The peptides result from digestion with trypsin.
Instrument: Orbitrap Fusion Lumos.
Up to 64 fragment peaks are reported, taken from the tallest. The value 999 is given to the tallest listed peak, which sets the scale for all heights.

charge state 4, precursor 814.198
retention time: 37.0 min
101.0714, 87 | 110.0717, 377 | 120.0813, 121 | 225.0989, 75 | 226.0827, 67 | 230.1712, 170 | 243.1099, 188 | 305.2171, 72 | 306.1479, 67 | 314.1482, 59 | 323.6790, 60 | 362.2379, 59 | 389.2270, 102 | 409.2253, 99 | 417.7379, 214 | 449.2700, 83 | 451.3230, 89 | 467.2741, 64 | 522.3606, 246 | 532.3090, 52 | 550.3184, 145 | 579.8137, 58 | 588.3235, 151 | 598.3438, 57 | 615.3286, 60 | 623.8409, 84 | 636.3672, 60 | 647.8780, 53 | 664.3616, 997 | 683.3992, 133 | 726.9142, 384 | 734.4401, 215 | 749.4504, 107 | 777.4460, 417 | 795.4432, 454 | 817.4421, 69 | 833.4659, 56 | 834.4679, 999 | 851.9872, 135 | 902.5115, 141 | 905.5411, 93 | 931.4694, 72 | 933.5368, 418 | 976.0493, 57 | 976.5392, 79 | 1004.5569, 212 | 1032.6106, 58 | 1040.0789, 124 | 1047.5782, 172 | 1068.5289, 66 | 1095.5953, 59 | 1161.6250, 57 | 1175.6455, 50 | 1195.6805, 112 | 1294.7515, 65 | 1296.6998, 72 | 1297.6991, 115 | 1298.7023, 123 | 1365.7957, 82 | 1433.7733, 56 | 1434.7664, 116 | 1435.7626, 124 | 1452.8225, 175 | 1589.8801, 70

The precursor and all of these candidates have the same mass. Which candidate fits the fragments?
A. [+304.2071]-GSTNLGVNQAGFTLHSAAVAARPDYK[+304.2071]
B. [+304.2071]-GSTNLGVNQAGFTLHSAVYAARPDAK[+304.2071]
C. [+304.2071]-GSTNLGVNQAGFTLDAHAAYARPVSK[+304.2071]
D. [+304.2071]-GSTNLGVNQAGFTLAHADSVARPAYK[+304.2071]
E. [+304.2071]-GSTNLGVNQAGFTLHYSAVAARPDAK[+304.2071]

B fits best. b and y ions matched in the spectrum: 23 for A, 28 for B, 17 for C, 17 for D and 22 for E.

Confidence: secure
Fragment assignments: b6 at 834.4679, b4 at 664.3616, y12^2 at 795.4432, b7 at 933.5368, b5 at 777.4460, y11^2 at 726.9142, imm. H at 110.0717, y2 at 522.3606, y4 at 734.4401, y16^2 at 1004.5569, internal NQ at 243.1099, y11 at 1452.8225, b8 at 1047.5782, b3 at 550.3184, y14^2 at 902.5115, y13^2 at 851.9872, y10^2 at 683.3992, y17^2 at 1040.0789, imm. F at 120.0813, y8 at 1195.6805, a5 at 749.4504, a7 at 905.5411, y1 at 451.3230, imm. Q at 101.0714, b2 at 449.2700, y10 at 1365.7957, internal HS at 225.0989, whole tag at 305.2171, y12 at 1589.8801, b6-NH3 at 817.4421, internal GFT at 306.1479, y9 at 1294.7515, a4 at 636.3672, b1 at 362.2379, y18-NH3^2 at 1095.5953, internal NQA at 314.1482, y7 at 1032.6106, y15^2 at 976.0493, y8^2 at 598.3438, y9^2 at 647.8780, b3-H2O at 532.3090, b9 at 1175.6455